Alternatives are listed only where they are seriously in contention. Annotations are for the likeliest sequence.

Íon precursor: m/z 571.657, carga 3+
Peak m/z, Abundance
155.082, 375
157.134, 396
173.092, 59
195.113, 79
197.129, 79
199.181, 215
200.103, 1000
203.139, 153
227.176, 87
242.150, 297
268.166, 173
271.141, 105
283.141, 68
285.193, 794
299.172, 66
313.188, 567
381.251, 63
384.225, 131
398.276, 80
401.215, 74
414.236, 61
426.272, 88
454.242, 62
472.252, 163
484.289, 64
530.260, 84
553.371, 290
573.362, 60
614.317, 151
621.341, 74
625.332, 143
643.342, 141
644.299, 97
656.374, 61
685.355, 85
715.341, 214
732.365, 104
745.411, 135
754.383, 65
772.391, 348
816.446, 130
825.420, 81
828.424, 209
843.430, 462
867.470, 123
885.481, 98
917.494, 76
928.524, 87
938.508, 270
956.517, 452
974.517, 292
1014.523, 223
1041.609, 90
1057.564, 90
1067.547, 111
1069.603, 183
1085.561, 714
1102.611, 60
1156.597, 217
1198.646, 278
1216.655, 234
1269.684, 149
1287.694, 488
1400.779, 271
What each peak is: y2 = 203.139 | y5 = 573.362 | y7 = 745.411 | y8 = 816.446 | y9 = 917.494 | y10 = 974.517 | y11 = 1102.611 | y13 = 1216.655 | y14 = 1287.694 | y15 = 1400.779 | b3 = 200.103 | b4 = 313.188 | b5 = 426.272 | y13-H2O = 1198.646 | y14-H2O = 1269.684 | a4 = 285.193 | a5 = 398.276 | internal GAI = 242.150 | internal IAGG = 299.172 | internal GDKI = 414.236
Putative IDs:
* AGAIIAGGKGTAGDKIEAL (confidence 0.99)
Mods: none | Calculated mass: 1711.9468 Da | Bonds covered: 11 of 18 | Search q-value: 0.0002 | Observed mass: 1711.949 Da | Peptide ends: one end was not made by the enzyme

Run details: In terms of species, the sample is from Caenorhabditis elegans. Sample details: strain: syp-4::ha(ie29); gfp::cosa-1(meIs8); genotype: HA-tagged SYP-4, GFP-tagged COSA-1; material: meiotic nuclei from germline; time: young adult (48 hours after L1); medium: peptone-enriched nematode growth medium with E. coli OP50; treatment: bait: anti-HA antibody (SYP-4::HA); extract: anti-HA immunoprecipitation, in-gel digestion. Proteins were subjected to digestion with chymotrypsin.